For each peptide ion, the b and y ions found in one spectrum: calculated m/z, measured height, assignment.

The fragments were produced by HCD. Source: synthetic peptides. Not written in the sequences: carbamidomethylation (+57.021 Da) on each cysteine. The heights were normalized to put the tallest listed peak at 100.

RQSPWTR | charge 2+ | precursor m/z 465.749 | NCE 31
[175.119, 100](y1) [235.130, 2](b4^2) [276.167, 6](y2) [280.153, 3](y4^2) [285.167, 10](b2)
[328.169, 7](b5^2) [372.199, 28](b3) [378.693, 6](b6^2) [462.246, 3](y3) [469.252, 4](b4)
[559.299, 27](y4) [646.331, 43](y5) [655.331, 54](b5) [756.379, 45](b6) [774.389, 66](y6)

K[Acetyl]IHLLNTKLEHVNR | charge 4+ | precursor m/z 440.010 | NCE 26
[175.119, 4](y1) [194.619, 3](y3^2) [263.148, 12](y4^2) [267.674, 3](b4^2) [284.197, 6](b2)
[289.162, 19](y2) [324.216, 4](b5^2) [327.670, 2](y5^2) [332.858, 8](y8^3) [370.872, 4](y9^3)
[381.237, 5](b6^2) [384.212, 17](y6^2) [388.230, 28](y3) [408.567, 4](y10^3) [421.256, 29](b3)
[431.761, 4](b7^2) [446.261, 9](y11^3) [448.259, 22](y7^2) [457.270, 10](b11^3) [490.293, 2](b12^3)
[491.948, 100](y12^3) [498.783, 22](y8^2) [525.289, 14](y4) [529.642, 14](y13^3) [534.340, 24](b4)
[555.804, 39](y9^2) [612.346, 22](y10^2) [616.872, 2](b10^2) [647.424, 9](b5) [654.332, 15](y5)
[668.888, 15](y11^2) [685.401, 11](b11^2) [737.418, 2](y12^2) [761.467, 6](b6) [767.416, 16](y6)
[862.515, 2](b7) [895.511, 2](y7)

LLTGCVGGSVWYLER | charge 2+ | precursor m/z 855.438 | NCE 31
[175.119, 10](y1) [227.175, 17](b2) [304.162, 3](y2) [328.223, 3](b3) [385.245, 3](b4)
[417.246, 8](y3) [545.275, 3](b5) [580.309, 4](y4) [766.388, 22](y5) [865.457, 5](y6)
[952.489, 4](y7) [1009.510, 25](y8) [1066.532, 100](y9) [1165.600, 32](y10) [1325.631, 5](y11)
[1382.652, 19](y12) [1483.700, 14](y13)

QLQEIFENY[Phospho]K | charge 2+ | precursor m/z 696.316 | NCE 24
[147.113, 27](y1) [242.150, 26](b2) [370.208, 8](b3) [504.185, 12](y3) [575.744, 23](y8^2)
[633.228, 22](y4) [780.296, 100](y5) [893.380, 32](y6) [1022.423, 38](y7) [1150.482, 10](y8)

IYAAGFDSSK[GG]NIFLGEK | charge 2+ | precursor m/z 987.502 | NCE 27
[147.113, 14](y1) [276.155, 8](y2) [277.155, 84](b2) [333.177, 94](y3) [348.192, 100](b3)
[419.229, 20](b4) [446.261, 56](y4) [476.250, 9](b5) [575.317, 3](y9^2) [593.329, 81](y5)
[618.833, 4](y10^2) [623.319, 14](b6) [676.346, 9](y11^2) [706.413, 22](y6) [738.346, 14](b7)
[749.880, 13](y12^2) [778.391, 36](y13^2) [813.910, 75](y14^2) [820.456, 40](y7) [825.378, 5](b8)
[849.428, 95](y15^2) [849.928, 100](b15^2) [930.960, 71](y16^2) [1062.594, 24](y8) [1149.626, 31](y9)
[1154.548, 8](b10) [1236.658, 59](y10) [1268.591, 6](b11) [1351.685, 74](y11) [1381.675, 17](b12)
[1498.754, 30](y12) [1528.743, 8](b13) [1555.775, 62](y13) [1626.812, 28](y14) [1641.827, 10](b14)
[1697.849, 23](y15) [1698.849, 17](b15)

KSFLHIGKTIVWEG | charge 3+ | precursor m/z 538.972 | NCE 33
[205.082, 38](y2) [216.134, 15](b2) [307.176, 46](b5^2) [363.203, 8](b3) [363.719, 8](b6^2)
[391.161, 42](y3) [456.277, 58](b8^2) [476.287, 35](b4) [506.801, 31](b9^2) [563.343, 46](b10^2)
[612.877, 65](b11^2) [613.346, 100](b5) [626.856, 8](y11^2) [705.916, 27](b12^2) [726.430, 35](b6)
[743.906, 8](y13^2) [783.451, 8](b7) [889.478, 12](y8) [911.546, 12](b8) [1002.562, 8](y9)
[1125.678, 8](b10)

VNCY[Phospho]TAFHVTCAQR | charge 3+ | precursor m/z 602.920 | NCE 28
[175.119, 10](y1) [214.119, 21](b2) [374.215, 4](y3) [436.214, 15](y7^2) [509.748, 5](y8^2)
[534.245, 15](y4) [537.199, 5](b8^2) [545.267, 14](y9^2) [595.790, 27](y10^2) [635.293, 52](y5)
[717.305, 49](y11^2) [734.361, 38](y6) [797.321, 100](y12^2) [854.342, 47](y13^2) [871.420, 25](y7)
[1018.489, 12](y8)

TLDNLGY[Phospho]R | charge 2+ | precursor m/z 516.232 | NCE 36
[175.119, 27](y1) [215.139, 25](b2) [330.166, 8](b3) [409.166, 2](y6^2) [418.149, 9](y2)
[444.209, 3](b4) [475.170, 83](y3) [588.254, 32](y4) [702.297, 56](y5) [817.324, 100](y6)
[930.408, 4](y7)